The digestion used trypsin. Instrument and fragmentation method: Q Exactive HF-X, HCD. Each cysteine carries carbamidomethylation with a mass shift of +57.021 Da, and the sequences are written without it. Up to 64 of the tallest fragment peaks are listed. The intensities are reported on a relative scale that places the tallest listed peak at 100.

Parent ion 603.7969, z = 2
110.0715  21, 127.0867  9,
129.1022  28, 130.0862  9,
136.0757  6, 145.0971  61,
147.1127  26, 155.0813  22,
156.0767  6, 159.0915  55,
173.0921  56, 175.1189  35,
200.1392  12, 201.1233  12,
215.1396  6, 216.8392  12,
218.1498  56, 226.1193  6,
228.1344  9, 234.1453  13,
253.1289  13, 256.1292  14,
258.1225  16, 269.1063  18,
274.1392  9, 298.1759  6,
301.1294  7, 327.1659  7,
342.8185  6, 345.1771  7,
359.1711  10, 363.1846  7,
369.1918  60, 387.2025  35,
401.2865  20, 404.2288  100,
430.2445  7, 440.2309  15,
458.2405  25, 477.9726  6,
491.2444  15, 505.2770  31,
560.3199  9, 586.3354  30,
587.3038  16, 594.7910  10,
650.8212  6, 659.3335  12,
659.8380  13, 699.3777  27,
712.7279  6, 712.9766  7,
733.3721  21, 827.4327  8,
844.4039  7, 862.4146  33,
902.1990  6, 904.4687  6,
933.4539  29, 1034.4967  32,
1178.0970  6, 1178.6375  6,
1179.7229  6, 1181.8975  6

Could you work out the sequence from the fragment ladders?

Taking the precursor at m/z 603.7969 with its charge of 2+, we get a neutral mass of 1205.579 Da.

y series, C-terminal residue first, counted from water plus a proton (19.018):
y1 147.1127: +128.0949 = K
y2 234.1453: +87.0326 = S
y3 363.1846: +129.0393 = E
y4 491.2444: +128.0598 = Q
y6 733.3721: +242.1277 = perhaps E + L/I, or K + N (order unknown)
y7 862.4146: +129.0425 = E
y8 933.4539: +71.0393 = A
y9 1034.4967: +101.0428 = T
Spacing between the final y ion and MH+: 172.09 = perhaps A + T (order unknown)

With a proton (1.007) as the starting point, the b ladder from the N-terminus reads:
b2 173.0921: +172.0848 = perhaps A + T (order unknown)
b3 274.1392: +101.0471 = T
b4 345.1771: +71.0379 = A
b ion 844.4039: +499.2268 = a gap that this step does not resolve
Spacing between the final b ion and MH+ minus water: 344.17 = a gap that this step does not resolve

Reading, N- to C-terminus: <172.0848>TAE<242.1277>QESK (unresolved stretches are given as masses).

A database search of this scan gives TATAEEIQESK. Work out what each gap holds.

172.0848: TA, 172.085 by calculation
242.1277: EI, 242.127 by calculation
The peptide's calculated mass is 1205.578 Da.

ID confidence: 99%
Fragment matches:
147.1127: y1+
234.1453: y2+
363.1846: y3+
491.2444: y4+
733.3721: y6+
862.4146: y7+
933.4539: y8+
1034.4967: y9+
173.0921: b2+
274.1392: b3+
345.1771: b4+
844.4039: b8+
129.1022: y1-H2O+
130.0862: y1-NH3+
587.3038: y5-NH3+
155.0813: b2-H2O+
256.1292: b3-H2O+
327.1659: b4-H2O+
145.0971: a2+
594.7910: prec-H2O++